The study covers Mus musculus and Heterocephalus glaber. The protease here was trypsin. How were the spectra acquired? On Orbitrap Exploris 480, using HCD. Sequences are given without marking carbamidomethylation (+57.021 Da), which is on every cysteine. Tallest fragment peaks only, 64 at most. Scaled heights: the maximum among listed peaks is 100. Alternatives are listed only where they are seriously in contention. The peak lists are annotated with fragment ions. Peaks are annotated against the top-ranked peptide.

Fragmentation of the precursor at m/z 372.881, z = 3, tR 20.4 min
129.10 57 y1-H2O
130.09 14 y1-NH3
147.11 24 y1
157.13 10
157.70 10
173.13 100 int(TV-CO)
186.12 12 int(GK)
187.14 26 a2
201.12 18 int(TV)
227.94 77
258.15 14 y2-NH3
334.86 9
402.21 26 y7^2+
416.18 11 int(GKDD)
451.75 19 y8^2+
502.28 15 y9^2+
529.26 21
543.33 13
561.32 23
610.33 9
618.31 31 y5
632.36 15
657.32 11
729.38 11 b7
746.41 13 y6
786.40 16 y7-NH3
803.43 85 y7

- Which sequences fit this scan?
  ITVGKDDIQK
Confidence: confident

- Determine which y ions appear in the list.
  y1, y5, y6, y7, y8 and y9.

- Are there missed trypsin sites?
  The peptide has 1, after K5.